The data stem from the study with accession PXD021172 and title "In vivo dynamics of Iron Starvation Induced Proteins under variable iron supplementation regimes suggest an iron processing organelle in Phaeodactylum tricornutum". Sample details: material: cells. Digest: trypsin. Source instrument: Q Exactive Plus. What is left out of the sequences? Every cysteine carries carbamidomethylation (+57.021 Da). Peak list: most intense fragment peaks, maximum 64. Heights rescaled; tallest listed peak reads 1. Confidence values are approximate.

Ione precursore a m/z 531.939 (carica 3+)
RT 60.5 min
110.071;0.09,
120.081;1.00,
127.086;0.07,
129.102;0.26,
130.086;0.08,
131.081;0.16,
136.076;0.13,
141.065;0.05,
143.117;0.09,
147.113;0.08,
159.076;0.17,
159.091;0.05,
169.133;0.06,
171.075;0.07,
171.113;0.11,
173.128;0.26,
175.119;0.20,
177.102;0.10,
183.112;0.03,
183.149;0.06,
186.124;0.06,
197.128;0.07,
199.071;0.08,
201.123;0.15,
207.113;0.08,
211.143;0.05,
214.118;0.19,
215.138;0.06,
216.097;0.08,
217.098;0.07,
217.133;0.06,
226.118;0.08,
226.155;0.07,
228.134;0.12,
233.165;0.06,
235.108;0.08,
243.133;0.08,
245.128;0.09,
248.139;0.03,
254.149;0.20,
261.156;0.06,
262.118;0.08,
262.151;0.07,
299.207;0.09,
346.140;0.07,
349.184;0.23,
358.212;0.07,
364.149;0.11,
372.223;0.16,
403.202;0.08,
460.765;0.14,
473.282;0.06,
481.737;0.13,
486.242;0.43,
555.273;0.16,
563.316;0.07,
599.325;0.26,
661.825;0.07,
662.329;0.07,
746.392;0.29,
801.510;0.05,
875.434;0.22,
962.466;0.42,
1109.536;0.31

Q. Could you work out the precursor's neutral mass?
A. First m/z − 1.00728, then × 3: 1592.795 Da.

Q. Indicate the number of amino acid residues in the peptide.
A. Residue count: 15.

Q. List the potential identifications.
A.
  ASLGGVFSEFIHSSR (0.99)

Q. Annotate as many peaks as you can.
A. 110.071 (imm(H)); 120.081 (imm(F)); 131.081 (a2); 141.065 (b2-H2O); 143.117 (internal-LG-CO); 159.076 (b2); 171.113 (internal-LG); 173.128 (internal-SL-CO); 175.119 (y1); 183.112 (internal-SL-H2O); 201.123 (internal-SL); 214.118 (internal-GGV); 228.134 (internal-LGG); 235.108 (y4-NH3++); 245.128 (y2-NH3); 254.149 (b3-H2O); 262.151 (y2); 346.140 (internal-FSE-H2O); 349.184 (y3); 364.149 (internal-FSE); 481.737 (y8++); 486.242 (y4); 555.273 (y9++); 599.325 (y5); 661.825 (y12++); 662.329 (y12++ iso1); 746.392 (y6); 875.434 (y7); 962.466 (y8); 1109.536 (y9)

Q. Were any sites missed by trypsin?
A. Missed sites: 0.

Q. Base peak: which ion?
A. What appears at m/z 120.081 is imm(F), namely the immonium ion of phenylalanine.

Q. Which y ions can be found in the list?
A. y1, y2, y3, y4, y5, y6, y7, y8, y9 and y12.